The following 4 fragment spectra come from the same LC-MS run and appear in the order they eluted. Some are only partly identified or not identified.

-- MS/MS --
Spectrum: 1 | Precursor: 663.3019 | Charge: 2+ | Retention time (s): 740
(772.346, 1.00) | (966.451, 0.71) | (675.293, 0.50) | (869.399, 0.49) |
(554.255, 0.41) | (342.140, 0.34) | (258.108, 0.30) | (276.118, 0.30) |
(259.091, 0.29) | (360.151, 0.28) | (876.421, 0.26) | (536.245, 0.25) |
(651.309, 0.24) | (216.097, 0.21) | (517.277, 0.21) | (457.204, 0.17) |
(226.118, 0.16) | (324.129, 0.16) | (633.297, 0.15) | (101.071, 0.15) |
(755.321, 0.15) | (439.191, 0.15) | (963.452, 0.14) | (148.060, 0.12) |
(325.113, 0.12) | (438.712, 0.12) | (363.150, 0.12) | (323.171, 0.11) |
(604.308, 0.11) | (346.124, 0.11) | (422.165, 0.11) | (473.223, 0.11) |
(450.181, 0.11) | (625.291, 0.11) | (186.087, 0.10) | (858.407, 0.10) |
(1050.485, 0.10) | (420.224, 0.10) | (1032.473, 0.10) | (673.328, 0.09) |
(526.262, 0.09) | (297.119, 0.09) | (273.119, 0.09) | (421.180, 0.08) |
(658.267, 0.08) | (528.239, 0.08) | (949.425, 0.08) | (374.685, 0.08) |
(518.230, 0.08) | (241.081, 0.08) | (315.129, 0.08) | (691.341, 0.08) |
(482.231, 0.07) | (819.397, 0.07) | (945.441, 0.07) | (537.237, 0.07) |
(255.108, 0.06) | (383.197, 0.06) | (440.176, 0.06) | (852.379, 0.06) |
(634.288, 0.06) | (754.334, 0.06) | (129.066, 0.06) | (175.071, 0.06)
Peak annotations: 101.071 -> a1, 148.060 -> y1, 175.071 -> internal SS, 186.087 -> b2, 216.097 -> internal QS, 226.118 -> internal PQ, 255.108 -> b3-H2O, 258.108 -> y2-H2O, 259.091 -> y2-NH3, 273.119 -> b3, 276.118 -> y2, 323.171 -> internal PPQ, 342.140 -> b4-H2O, 346.124 -> y3-NH3, 360.151 -> b4, 363.150 -> y3, 420.224 -> internal PPPQ, 439.191 -> b5-H2O, 440.176 -> b5-NH3, 450.181 -> y4, 457.204 -> b5, 517.277 -> internal PPPPQ, 526.262 -> a6, 528.239 -> internal PQSSQ, 536.245 -> b6-H2O, 554.255 -> b6, 604.308 -> internal PPPPQS, 625.291 -> internal PPQSSQ, 633.297 -> b7-H2O, 634.288 -> b7-NH3, 651.309 -> b7, 658.267 -> y6-NH3, 675.293 -> y6, 754.334 -> y7-H2O, 755.321 -> y7-NH3, 772.346 -> y7, 852.379 -> y8-NH3, 858.407 -> b9-H2O, 869.399 -> y8, 876.421 -> b9, 945.441 -> b10-H2O, 949.425 -> y9-NH3, 963.452 -> b10, 966.451 -> y9, 1032.473 -> b11-H2O, 1050.485 -> b11
Rank 1: QGSSPPPPQSSQE (very strong)
Chemical formula: C54H84N16O23
Calculated monoisotopic mass: 1324.5895 Da

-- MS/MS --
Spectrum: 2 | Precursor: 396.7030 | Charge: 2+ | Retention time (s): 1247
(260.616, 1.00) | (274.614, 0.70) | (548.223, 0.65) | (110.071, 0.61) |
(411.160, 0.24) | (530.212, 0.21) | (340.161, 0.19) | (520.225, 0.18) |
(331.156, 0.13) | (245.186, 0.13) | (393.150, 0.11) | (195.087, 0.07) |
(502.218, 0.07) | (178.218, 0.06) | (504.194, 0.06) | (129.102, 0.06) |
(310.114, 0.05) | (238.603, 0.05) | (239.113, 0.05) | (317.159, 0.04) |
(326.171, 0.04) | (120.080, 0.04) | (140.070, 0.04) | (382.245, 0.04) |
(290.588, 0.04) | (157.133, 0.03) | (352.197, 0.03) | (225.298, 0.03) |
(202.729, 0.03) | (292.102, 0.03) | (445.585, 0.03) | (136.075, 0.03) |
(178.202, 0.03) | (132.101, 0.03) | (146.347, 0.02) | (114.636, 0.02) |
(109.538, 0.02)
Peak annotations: 110.071 -> imm(H), 132.101 -> y1, 195.087 -> b2, 239.113 -> internal TH, 245.186 -> y2, 274.614 -> b5++, 292.102 -> b3-H2O, 310.114 -> b3, 331.156 -> b6++, 352.197 -> internal THL, 382.245 -> y3, 393.150 -> b4-H2O, 411.160 -> b4, 520.225 -> a5, 530.212 -> b5-H2O, 548.223 -> b5
Rank 1: HGDTHLL (moderate)

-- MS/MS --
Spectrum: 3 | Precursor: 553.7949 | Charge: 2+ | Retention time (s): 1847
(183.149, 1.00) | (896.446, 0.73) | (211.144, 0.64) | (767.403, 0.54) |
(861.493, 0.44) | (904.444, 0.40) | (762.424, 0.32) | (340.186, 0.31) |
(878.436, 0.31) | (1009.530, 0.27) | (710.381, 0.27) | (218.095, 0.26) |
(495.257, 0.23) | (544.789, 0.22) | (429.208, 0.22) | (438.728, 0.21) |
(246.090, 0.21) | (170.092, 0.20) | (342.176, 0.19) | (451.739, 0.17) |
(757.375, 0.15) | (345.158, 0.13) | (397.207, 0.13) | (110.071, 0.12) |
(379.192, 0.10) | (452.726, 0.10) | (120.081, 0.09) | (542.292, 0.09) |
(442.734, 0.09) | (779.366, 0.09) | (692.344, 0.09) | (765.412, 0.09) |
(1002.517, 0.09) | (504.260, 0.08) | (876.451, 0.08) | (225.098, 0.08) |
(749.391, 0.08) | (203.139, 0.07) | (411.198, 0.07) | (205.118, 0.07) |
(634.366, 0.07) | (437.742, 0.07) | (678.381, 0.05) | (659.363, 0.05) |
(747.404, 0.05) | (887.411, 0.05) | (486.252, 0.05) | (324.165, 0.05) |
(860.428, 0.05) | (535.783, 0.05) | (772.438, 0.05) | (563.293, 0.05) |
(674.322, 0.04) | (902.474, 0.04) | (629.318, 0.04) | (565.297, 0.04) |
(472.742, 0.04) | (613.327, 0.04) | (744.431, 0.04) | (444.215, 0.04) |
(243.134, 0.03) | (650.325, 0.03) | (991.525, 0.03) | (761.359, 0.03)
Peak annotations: 120.081 -> imm(F), 203.139 -> y2, 218.095 -> a2, 246.090 -> b2, 345.158 -> b3, 379.192 -> b6++, 444.215 -> b7-NH3++, 452.726 -> b7++, 544.789 -> parent-H2O++, 629.318 -> b5, 634.366 -> y5, 757.375 -> b6, 762.424 -> y6, 861.493 -> y7, 876.451 -> a7, 887.411 -> b7-NH3, 904.444 -> b7
Rank 1: NMVQRQFIA (strong)
Chemical formula: C48H79N15O13S
Calculated monoisotopic mass: 1105.5702 Da

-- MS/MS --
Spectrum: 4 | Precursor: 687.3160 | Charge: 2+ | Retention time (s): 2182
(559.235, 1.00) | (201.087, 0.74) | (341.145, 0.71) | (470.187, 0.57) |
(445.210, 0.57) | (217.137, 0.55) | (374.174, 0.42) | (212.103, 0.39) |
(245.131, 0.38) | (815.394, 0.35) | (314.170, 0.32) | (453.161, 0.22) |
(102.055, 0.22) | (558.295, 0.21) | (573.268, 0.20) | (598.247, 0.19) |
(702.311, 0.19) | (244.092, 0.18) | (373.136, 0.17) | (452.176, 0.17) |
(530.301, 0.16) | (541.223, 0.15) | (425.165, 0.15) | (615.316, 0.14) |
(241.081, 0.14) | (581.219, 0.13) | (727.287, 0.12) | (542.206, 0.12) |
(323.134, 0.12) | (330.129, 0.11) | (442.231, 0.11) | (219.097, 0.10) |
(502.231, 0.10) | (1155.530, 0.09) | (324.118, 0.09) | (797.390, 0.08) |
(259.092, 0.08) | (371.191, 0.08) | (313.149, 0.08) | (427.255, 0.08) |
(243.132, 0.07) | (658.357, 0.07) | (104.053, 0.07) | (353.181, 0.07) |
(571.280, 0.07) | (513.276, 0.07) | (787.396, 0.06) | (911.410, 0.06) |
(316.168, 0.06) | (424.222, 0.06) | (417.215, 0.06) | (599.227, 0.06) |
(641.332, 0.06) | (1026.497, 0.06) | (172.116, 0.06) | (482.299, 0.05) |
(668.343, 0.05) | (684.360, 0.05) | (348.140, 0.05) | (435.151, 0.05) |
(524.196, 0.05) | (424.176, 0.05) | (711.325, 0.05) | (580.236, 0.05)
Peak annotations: 102.055 -> imm(E), 104.053 -> imm(M), 201.087 -> y2-H2O, 212.103 -> internal PN, 217.137 -> a2, 219.097 -> y2, 241.081 -> internal EE-H2O, 243.132 -> internal LE, 244.092 -> internal NE, 245.131 -> b2, 259.092 -> internal EE, 314.170 -> internal LEA, 323.134 -> internal EPN-H2O, 330.129 -> y3-H2O, 341.145 -> internal EPN, 348.140 -> y3, 371.191 -> internal EALG, 373.136 -> internal NEE, 374.174 -> b3, 417.215 -> a4, 427.255 -> internal LEAL, 445.210 -> b4, 470.187 -> internal EPNE, 530.301 -> a5, 541.223 -> y5-H2O, 542.206 -> y5-NH3, 558.295 -> b5, 559.235 -> y5, 615.316 -> b6, 668.343 -> b7-H2O, 787.396 -> a8, 797.390 -> b8-H2O, 815.394 -> b8, 911.410 -> y9-H2O, 1026.497 -> b10, 1155.530 -> b11
Rank 1: MLEALGAEPNEEA (very strong)
Chemical formula: C57H92N14O23S
Calculated monoisotopic mass: 1372.6180 Da

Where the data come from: Experimental condition: run type: standard; material: synthetic tryptic peptide pool. Recorded with HCD fragmentation (instrument: Orbitrap Fusion ETD). No biological sample was used; the peptides were synthesised.